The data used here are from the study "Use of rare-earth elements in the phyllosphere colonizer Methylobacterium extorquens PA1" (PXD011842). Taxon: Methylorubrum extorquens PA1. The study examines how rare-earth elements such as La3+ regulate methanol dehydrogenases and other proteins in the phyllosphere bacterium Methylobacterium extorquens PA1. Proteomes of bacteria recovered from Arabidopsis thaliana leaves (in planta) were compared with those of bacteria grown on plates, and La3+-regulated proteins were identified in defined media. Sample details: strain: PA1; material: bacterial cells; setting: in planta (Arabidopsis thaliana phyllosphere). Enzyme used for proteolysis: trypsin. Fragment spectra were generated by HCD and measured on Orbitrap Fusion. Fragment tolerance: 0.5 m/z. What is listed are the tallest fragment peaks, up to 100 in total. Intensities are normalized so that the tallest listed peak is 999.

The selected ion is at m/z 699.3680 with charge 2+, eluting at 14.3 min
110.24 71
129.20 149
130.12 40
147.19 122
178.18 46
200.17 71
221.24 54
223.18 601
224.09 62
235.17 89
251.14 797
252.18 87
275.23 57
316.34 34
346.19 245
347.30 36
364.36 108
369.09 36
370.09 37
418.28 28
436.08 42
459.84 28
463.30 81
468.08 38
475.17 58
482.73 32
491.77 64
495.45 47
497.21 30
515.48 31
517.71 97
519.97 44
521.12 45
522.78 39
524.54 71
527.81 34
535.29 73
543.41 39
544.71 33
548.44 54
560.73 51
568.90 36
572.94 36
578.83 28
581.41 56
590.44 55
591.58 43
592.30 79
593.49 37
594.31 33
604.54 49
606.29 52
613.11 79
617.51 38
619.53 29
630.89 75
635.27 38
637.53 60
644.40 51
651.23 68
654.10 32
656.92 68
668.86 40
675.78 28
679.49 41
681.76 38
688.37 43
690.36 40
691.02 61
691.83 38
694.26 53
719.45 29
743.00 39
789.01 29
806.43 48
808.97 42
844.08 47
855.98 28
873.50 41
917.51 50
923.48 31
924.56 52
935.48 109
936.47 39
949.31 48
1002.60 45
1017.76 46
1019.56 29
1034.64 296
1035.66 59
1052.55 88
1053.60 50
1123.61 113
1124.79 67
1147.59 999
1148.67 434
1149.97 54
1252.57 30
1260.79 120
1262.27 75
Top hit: HILVESEDEAKK, probability 99%
Calculated monoisotopic mass: 1396.7198 Da | Precursor mass error: +1.2 ppm | Backbone bonds with an ion: 11 of 11 | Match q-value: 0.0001 | Neutral mass: 1396.721 Da | Residues whose order the peaks leave open: none
Interpreted peaks: 147.19 -> y1, 275.23 -> y2, 590.44 -> y5, 719.45 -> y6, 806.43 -> y7, 935.48 -> y8, 1034.64 -> y9, 1147.59 -> y10, 1260.79 -> y11, 251.14 -> b2, 364.36 -> b3, 463.30 -> b4, 592.30 -> b5, 679.49 -> b6, 923.48 -> b8, 1052.55 -> b9, 1123.61 -> b10, 129.20 -> y1-18, 917.51 -> y8-18, 223.18 -> a2, 346.19 -> y3 or b3-18, 517.71 -> y9^2+ or b9-18^2+, 593.49 -> b5 13C, 936.47 -> y8 13C, 1035.66 -> y9 13C, 1053.60 -> b9 13C, 1124.79 -> b10 13C, 1148.67 -> y10 13C